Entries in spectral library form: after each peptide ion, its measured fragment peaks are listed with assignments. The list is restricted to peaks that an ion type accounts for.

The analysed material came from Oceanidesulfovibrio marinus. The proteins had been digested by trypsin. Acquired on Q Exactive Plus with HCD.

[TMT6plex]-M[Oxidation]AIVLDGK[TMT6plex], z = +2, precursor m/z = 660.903
230.170=120 whole tag
376.275=47 y1
377.204=31 b1
384.244=23 b2-CH4SO
433.297=241 y2
448.242=19 b2
497.328=39 b3-CH4SO
548.324=26 y3
561.326=26 b3
596.397=30 b4-CH4SO
628.904=999 p-CH4SO++
709.480=11 b5-CH4SO
760.476=47 y5
824.507=61 b6-CH4SO
873.559=17 y6
888.508=23 b6
944.599=24 y7
Assignment confidence: secure

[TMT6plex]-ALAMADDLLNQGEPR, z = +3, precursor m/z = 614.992
101.071=33 imm. Q
102.055=48 imm. E
104.053=127 imm. M
158.092=37 y1-NH3
175.119=187 y1
187.071=124 int(AD)
201.123=62 int(DL-CO)
203.085=24 int(AM)
228.134=54 int(LN)
229.118=30 int(DL)
230.170=112 whole tag
231.061=52 int(DD)
243.109=91 int(NQ)
254.160=25 y2-H2O
255.145=178 y2-NH3
272.171=999 y2
301.207=80 b1
302.098=188 int(ADD)
318.111=30 int(MAD)
401.213=56 y3
414.291=120 b2
433.139=40 int(MADD)
458.235=328 y4
485.328=464 b3
568.283=23 y5-H2O
569.265=56 y5-NH3
586.294=167 y5
683.310=125 y6-NH3
687.406=154 b5
700.337=585 y6
774.433=56 a6
796.394=83 y7-NH3
802.431=87 b6
813.420=295 y7
917.459=880 b7
926.508=44 y8
1030.544=222 b8
1041.535=28 y9
1143.631=37 b9
Assignment confidence: secure

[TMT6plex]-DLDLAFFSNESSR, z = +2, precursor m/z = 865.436
112.087=42 imm. R-NH3
120.081=194 imm. F
158.092=66 y1-NH3
175.119=338 y1
216.097=161 int(NE-CO)
230.170=496 whole tag
244.092=34 int(NE)
245.124=70 y2-NH3
262.150=38 y2
332.155=70 y3-NH3
345.196=508 b1
349.182=277 y3
430.285=107 a2
458.279=156 b2
478.223=31 y4
573.307=999 b3
575.239=36 y5-NH3
662.269=30 y6-NH3
679.299=100 y6
686.392=213 b4
757.428=318 b5
826.361=87 y7
856.427=235 p-H2O++
856.924=275 p-NH3++
904.495=236 b6
973.435=114 y8
1044.470=126 y9
1051.565=104 b7
1138.594=34 b8
1157.558=435 y10
1272.576=107 y11
1381.677=64 b10
1385.670=131 y12
Assignment confidence: secure